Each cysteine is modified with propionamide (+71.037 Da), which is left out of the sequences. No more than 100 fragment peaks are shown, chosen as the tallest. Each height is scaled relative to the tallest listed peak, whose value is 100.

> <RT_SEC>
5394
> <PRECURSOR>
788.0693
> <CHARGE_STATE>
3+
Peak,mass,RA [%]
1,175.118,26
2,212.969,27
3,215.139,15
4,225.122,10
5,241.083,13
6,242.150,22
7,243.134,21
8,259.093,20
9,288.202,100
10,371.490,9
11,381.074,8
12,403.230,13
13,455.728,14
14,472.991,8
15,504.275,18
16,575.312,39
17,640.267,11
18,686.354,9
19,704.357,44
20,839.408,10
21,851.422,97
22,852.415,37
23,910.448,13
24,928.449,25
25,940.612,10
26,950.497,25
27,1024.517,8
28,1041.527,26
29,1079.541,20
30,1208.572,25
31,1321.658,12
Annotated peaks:
y1+ +R 175.118
y2+ +I 288.202
y3+ +D 403.230
y4+ +T 504.275
y5+ +A 575.312
y6+ +E 704.357
y7+ +F 851.422
y8+ +V 950.497
y9+ +E 1079.541
y10+ +E 1208.572
y11+ +I 1321.658
b2+ +LQ 242.150
b8+ 928.449
b9+ +I 1041.527
b2-NH3+ 225.122
b7-H2O+ 839.408
b8-H2O+ 910.448
b9-NH3+ 1024.517
int IE-CO 215.139
int EE-H2O 241.083
int IE 243.134
int EE 259.093
Putative peptide: LQWENVSAIIEEVFEATDIR
Reliability: 0.99
Molecular formula: C106H164N26O35
Calculated monoisotopic mass: 2361.1852 Da
Matched intensity: 82%
Bond coverage: 13 of 19
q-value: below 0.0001
Protein: ADP-ribose glycohydrolase OARD1 (OARD1, Q1LZ74)
Location: 127-146
Organism: Bos taurus
Observed mass: 2361.186 Da
Order taken from the database: L1-Q2, W3-A8

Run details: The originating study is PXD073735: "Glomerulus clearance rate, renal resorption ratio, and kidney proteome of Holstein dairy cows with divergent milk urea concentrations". Organism(s): Bos taurus. Sample conditions: strain: German Holstein; material: kidney cortex and medulla; medium: total mixed ration, 15% crude protein. The digesting enzyme was trypsin. The mass spectrometer was Q Exactive HF.